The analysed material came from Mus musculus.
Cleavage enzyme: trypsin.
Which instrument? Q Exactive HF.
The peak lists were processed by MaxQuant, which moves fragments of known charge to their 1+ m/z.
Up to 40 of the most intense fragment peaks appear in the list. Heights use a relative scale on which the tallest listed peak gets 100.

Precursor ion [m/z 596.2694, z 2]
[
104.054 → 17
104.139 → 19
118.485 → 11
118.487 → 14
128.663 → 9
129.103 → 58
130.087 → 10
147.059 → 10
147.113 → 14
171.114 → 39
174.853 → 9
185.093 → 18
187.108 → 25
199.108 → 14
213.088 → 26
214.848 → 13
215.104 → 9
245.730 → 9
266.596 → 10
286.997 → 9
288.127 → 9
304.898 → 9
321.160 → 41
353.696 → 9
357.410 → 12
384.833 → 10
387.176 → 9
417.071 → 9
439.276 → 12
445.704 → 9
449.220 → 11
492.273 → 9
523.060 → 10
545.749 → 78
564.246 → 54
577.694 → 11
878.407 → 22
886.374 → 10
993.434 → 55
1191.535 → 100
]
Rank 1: TPDSNLDQC[Propionamide]K (good, 90%)
Formula: C47H78N14O20S
Calculated mass: 1190.5238 Da
Protein: High affinity cationic amino acid transporter 1 (Slc7a1, Q09143)
Position in protein: 613-622
Protein's organism: Mus musculus
Measured neutral mass: 1190.524 Da
Order taken from the database: S4-L6
Fragment assignments:
mz,ion
129.103,y1-H2O
130.087,y1-NH3
147.113,y1
171.114,a2
185.093,PD-CO internal
199.108,b2
213.088,PD internal
321.160,y2
449.220,y3
545.749,y9++
564.246,y4
878.407,y7
993.434,y8
1191.535,precursor